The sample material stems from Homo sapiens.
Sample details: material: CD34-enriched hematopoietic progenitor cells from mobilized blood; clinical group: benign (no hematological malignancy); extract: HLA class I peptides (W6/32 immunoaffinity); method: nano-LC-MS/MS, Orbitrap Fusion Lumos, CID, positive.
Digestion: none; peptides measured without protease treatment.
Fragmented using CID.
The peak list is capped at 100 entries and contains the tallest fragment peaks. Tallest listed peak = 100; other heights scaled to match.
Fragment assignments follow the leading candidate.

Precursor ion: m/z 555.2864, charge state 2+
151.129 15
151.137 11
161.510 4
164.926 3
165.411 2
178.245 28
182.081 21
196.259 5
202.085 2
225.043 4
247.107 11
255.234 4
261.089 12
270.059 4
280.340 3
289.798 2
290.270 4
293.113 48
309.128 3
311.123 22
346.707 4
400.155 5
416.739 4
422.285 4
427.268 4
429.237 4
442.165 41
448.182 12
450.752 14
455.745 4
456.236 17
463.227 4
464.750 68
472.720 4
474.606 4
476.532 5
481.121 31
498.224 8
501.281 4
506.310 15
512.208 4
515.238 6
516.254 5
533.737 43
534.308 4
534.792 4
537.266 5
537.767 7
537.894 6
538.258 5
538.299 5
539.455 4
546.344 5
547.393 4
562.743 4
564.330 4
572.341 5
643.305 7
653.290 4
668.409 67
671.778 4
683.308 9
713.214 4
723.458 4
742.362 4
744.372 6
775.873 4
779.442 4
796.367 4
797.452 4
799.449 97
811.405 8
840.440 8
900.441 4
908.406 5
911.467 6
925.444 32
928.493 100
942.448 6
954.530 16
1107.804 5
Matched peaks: [(182.081, "y(1) +Y"), (311.123, "y(2) +E"), (442.165, "y(3) +M"), (683.308, "y(5) +QI"), (811.405, "y(6) +K"), (925.444, "y(7) +N"), (463.227, "y(7)(2+)"), (427.268, "b(4)"), (668.409, "b(6) +QI"), (799.449, "b(7) +M"), (928.493, "b(8) +E"), (464.750, "b(8)(2+)"), (293.113, "y(2)-H2O"), (538.299, "b(5)-NH3"), (911.467, "b(8)-NH3"), (455.745, "b(8)-H2O(2+)"), (456.236, "b(8)-NH3(2+)"), (261.089, "int(ME)")]
Candidate sequences:
#1 ALNKQIMEY, almost certain, 99%
Molecular formula: C49H80N12O15S | Intensity explained: 57% | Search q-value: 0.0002 | Protein: Putative ribosome-binding factor A, mitochondrial (RBFA, Q8N0V3) | Order taken from the database: A1-L2, Q5-I6